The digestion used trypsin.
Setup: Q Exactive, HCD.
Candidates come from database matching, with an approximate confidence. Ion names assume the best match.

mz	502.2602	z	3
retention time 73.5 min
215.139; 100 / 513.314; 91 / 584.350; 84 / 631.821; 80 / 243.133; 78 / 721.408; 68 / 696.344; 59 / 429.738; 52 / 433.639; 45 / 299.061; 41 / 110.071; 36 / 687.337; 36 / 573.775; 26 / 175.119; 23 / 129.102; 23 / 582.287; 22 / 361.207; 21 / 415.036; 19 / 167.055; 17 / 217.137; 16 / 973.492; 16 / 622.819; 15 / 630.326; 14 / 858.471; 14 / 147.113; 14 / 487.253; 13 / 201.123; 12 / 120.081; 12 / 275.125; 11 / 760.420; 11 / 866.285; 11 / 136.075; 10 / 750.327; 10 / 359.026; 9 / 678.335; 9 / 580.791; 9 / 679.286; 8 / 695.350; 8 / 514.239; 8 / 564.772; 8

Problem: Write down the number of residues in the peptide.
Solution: 12 residues long.

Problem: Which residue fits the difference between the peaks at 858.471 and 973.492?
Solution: The gap comes to 115.021. The residue that fits is aspartate (D), residue mass 115.027.

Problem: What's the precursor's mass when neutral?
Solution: The calculation (m/z − 1.00728) × 3 returns 1503.759 Da.

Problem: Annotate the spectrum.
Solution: 175.119 [y1 +R], 513.314 [y4 +PQL], 584.350 [y5 +A], 721.408 [y6 +H], 361.207 [y6^2], 858.471 [y7 +H], 429.738 [y7^2], 973.492 [y8 +D], 487.253 [y8^2], 582.287 [y9^2 +W(kyn)], 631.821 [y10^2 +V], 696.344 [y11^2 +E], 243.133 [b2 +IE], 573.775 [y9-NH3^2], 622.819 [y10-H2O^2], 687.337 [y11-H2O^2], 215.139 [a2], 275.125 [internal HH], 110.071 [H immonium]

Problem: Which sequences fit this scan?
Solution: IEVW(kyn)DHHAPQLR - fairly confident

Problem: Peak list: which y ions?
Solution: y1, y4, y5, y6, y7, y8, y9, y10 and y11.

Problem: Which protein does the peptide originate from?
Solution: 12S seed storage protein CRA1 (CRA1, P15455), residues 57 to 68; it is shared, with other genes numbering 6.

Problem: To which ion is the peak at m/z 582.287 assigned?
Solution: The identity of the m/z 582.287 peak is y9^2: the last 9 residues (WDHHAPQLR), charge 2+.

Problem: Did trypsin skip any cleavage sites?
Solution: None present.